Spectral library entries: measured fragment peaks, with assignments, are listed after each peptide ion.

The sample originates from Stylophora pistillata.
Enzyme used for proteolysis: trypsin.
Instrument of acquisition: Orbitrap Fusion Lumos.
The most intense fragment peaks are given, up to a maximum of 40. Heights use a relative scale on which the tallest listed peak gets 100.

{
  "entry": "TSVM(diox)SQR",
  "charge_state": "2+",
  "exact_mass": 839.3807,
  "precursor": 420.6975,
  "MZ": [67.365, 71.086, 72.081, 74.061, 75.682, 84.045, 85.102, 91.538, 116.071, 124.665, 141.473, 143.081, 149.024, 159.113, 161.092, 171.077, 173.444, 175.119, 189.087, 210.026, 211.330, 263.106, 270.146, 304.177, 326.659, 357.224, 376.190, 389.671, 390.210, 402.258, 553.238, 652.310, 653.289, 739.351],
  "intensity": [6, 6, 45, 31, 5, 7, 6, 6, 16, 5, 5, 12, 8, 12, 40, 9, 6, 24, 24, 44, 12, 7, 8, 12, 11, 100, 6, 6, 24, 51, 50, 28, 8, 8],
  "ann": ["", "", "immonium V", "a1", "", "immonium Q-17", "", "", "", "", "", "", "", "", "a2", "b2-18", "", "y1", "b2", "", "", "int(VM(diox))", "b3-18", "", "y5^2+", "", "", "", "y3", "", "y4", "y5", "", ""]
}
Confidence: highly likely

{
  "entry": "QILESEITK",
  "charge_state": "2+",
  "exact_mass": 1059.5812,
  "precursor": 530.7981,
  "MZ": [74.061, 84.045, 84.081, 86.097, 102.055, 117.091, 129.066, 129.102, 129.645, 133.086, 147.113, 175.133, 196.144, 197.128, 214.155, 215.137, 217.084, 224.139, 229.156, 242.149, 243.134, 248.160, 258.783, 325.389, 367.267, 521.791, 577.320, 664.334, 682.338, 688.345, 706.359, 726.015, 819.451],
  "intensity": [7, 9, 18, 100, 14, 54, 9, 26, 8, 11, 16, 20, 34, 28, 33, 10, 8, 15, 7, 9, 11, 29, 8, 7, 30, 13, 38, 8, 14, 12, 43, 9, 45],
  "ann": ["immonium T", "immonium E-18", "immonium K-17", "immonium L/I", "immonium E", "", "", "y1-18", "", "", "y1", "", "", "int(IT-18)", "a2", "int(IT)", "int(ES)", "b2-18", "", "b2", "int(LE)", "y2", "", "", "", "precursor-18^2+", "y5", "", "b6-18", "y6-18", "y6", "", "y7"]
}
Confidence: almost certain

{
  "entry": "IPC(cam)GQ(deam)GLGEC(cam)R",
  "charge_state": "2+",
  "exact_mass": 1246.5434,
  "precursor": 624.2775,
  "MZ": [92.258, 98.089, 108.832, 114.594, 115.087, 117.533, 133.043, 154.119, 173.212, 183.150, 211.143, 211.810, 212.737, 225.042, 230.096, 239.096, 246.966, 258.091, 315.109, 335.149, 371.173, 494.349, 521.214, 567.247, 567.739, 691.320, 820.358, 876.401, 877.382, 1036.433, 1037.417, 1058.805, 1134.465],
  "intensity": [7, 7, 7, 9, 18, 9, 9, 8, 8, 27, 21, 8, 12, 10, 29, 20, 8, 42, 13, 35, 13, 8, 42, 28, 100, 67, 17, 34, 79, 31, 84, 9, 28],
  "ann": ["", "", "", "", "", "", "immonium C(cam)", "", "", "a2", "b2", "", "", "", "int(PC(cam)-28)", "", "", "int(PC(cam))", "int(PC(cam)G)", "y2", "b3", "", "y4", "", "y10^2+", "y6", "y7", "", "y8", "", "y9", "", "y10"]
}
Confidence: almost certain

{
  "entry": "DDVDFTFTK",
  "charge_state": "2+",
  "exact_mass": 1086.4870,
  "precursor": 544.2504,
  "MZ": [84.081, 86.097, 88.040, 120.081, 129.102, 130.086, 133.086, 147.113, 155.070, 171.150, 175.119, 185.056, 185.165, 187.108, 199.144, 203.066, 211.036, 217.082, 219.150, 221.128, 231.061, 247.143, 248.161, 284.124, 298.212, 301.192, 346.140, 346.212, 364.151, 395.229, 417.288, 445.279, 493.209, 496.277, 527.333, 643.341, 740.367, 758.362, 841.405, 857.441],
  "intensity": [35, 100, 21, 74, 49, 18, 12, 28, 13, 16, 30, 60, 14, 23, 32, 39, 16, 23, 43, 12, 62, 50, 29, 14, 45, 17, 16, 83, 11, 19, 15, 15, 11, 12, 18, 33, 13, 71, 14, 25],
  "ann": ["immonium K-17", "", "a1", "immonium F", "y1-18", "y1-17", "", "y1", "", "", "", "", "", "", "", "a2", "", "", "", "", "b2", "", "y2", "", "", "", "int(DFT-18)", "", "int(DFT)", "y3", "", "", "", "y4", "", "y5", "y6-18", "", "", "y7"]
}
Confidence: almost certain